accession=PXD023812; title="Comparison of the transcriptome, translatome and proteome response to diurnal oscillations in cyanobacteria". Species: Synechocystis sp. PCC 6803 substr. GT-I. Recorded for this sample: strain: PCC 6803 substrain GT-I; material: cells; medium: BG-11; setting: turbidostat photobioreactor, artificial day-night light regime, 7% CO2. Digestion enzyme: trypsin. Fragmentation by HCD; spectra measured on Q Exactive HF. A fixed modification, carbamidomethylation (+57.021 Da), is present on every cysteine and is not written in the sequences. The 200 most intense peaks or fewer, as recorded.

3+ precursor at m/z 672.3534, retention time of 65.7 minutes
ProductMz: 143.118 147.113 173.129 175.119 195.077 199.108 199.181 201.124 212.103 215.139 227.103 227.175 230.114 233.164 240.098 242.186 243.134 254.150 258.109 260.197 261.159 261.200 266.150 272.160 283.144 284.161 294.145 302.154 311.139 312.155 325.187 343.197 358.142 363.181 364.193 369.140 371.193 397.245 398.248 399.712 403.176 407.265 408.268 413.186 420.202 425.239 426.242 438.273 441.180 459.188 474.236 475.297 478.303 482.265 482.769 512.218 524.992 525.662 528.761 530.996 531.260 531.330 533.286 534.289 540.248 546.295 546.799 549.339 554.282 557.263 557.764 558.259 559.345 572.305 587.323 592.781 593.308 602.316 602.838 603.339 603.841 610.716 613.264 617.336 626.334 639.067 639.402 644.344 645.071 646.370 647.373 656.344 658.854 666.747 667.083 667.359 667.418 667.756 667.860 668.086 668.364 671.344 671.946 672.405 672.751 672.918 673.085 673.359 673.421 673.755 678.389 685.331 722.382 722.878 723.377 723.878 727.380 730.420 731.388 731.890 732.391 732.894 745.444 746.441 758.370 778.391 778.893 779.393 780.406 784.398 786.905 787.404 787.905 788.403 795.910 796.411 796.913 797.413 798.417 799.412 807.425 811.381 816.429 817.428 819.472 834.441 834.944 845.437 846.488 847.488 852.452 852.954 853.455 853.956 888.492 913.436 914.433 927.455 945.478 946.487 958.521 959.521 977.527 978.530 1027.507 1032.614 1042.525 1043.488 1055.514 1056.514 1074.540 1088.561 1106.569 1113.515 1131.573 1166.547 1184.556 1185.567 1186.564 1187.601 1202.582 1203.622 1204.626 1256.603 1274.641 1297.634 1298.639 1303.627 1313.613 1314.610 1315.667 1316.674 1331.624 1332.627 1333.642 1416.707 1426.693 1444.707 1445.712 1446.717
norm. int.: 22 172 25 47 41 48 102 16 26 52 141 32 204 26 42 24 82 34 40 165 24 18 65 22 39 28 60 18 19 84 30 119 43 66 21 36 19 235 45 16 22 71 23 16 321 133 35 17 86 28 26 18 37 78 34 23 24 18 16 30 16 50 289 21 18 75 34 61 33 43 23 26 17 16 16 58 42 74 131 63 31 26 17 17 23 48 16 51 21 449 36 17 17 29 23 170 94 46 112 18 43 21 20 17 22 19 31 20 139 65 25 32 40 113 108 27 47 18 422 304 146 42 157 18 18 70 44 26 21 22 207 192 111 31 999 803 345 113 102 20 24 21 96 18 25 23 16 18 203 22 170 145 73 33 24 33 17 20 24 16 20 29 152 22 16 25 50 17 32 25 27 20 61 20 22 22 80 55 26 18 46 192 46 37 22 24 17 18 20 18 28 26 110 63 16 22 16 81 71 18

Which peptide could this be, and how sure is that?
[Gln->pyro-Glu]-QSLIEQELQREEAAFLK
Confidence in the match: 0.99

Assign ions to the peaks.
147.11 -> y1, 260.20 -> y2, 407.27 -> y3, 478.30 -> y4, 549.34 -> y5, 807.43 -> y7, 482.27 -> y8++, 546.30 -> y9++, 602.84 -> y10++, 667.36 -> y11++, 731.39 -> y12++, 795.91 -> y13++, 852.45 -> y14++, 312.16 -> b3, 425.24 -> b4, 554.28 -> b5, 811.38 -> b7, 242.19 -> y2-H2O, 722.38 -> y12-H2O++, 722.88 -> y12-NH3++, 786.91 -> y13-H2O++, 294.15 -> b3-H2O, 284.16 -> a3, 397.25 -> a4, 371.19 -> int IEQ, 398.25 -> int LQR, 261.20 -> y2 iso1, 408.27 -> y3 iso1, 426.24 -> b4 iso1, 482.77 -> y8++ iso1, 546.80 -> y9++ iso1, 603.34 -> y10++ iso1, 603.84 -> y10++ iso2, 667.86 -> y11++ iso1, 668.36 -> y11++ iso2, 723.38 -> y12-NH3++ iso1, 723.88 -> y12-NH3++ iso2, 731.89 -> y12++ iso1, 732.39 -> y12++ iso2, 732.89 -> y12++ iso3, 787.40 -> y13-H2O++ iso1, 787.91 -> y13-H2O++ iso2, 788.40 -> y13-H2O++ iso3, 796.41 -> y13++ iso1, 796.91 -> y13++ iso2, 797.41 -> y13++ iso3, 852.95 -> y14++ iso1, 853.46 -> y14++ iso2, 853.96 -> y14++ iso3

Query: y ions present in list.
y1, y2, y3, y4, y5, y7, y8, y9, y10, y11, y12, y13 and y14.

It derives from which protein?
Alanine--tRNA ligase (alaS, P74423), residues 347 to 363.

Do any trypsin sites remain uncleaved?
missed=1; after R10.